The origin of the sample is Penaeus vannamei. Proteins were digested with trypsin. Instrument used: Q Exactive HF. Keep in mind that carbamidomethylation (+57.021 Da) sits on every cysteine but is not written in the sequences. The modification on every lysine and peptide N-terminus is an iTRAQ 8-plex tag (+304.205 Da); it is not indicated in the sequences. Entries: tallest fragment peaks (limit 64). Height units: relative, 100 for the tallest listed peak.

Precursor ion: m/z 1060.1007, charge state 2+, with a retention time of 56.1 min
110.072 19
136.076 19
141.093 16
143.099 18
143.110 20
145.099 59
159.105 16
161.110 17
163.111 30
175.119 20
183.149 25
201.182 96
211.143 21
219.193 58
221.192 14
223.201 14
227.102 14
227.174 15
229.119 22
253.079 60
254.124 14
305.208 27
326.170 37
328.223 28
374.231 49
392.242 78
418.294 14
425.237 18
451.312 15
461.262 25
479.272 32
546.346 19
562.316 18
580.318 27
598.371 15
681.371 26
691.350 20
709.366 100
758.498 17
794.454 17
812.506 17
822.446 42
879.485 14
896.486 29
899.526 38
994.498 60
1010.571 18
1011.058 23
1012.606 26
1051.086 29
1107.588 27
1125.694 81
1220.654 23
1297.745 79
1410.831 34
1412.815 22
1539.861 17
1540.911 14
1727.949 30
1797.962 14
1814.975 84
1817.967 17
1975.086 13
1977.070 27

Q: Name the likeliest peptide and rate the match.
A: SSTEIGDLISTLNRPLV (0.99)

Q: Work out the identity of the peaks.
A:
328.223 y3
598.371 y5
812.506 y7
899.526 y8
1012.606 y9
1125.694 y10
1297.745 y12
1410.831 y13
1539.861 y14
1727.949 y16
392.242 b1
479.272 b2
580.318 b3
709.366 b4
822.446 b5
879.485 b6
994.498 b7
1107.588 b8
1220.654 b9
896.486 b14++
461.262 b2-H2O
562.316 b3-H2O
691.350 b4-H2O
681.371 a4
794.454 a5
1051.086 p-H2O++
183.149 internal PL-CO
211.143 internal PL
227.174 internal LI
229.119 internal DL

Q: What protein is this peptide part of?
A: Pescadillo homolog (C7M84_009561, A0A423T6M4), residues 260 to 276.

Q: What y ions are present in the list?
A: y3, y5, y7, y8, y9, y10, y12, y13, y14 and y16.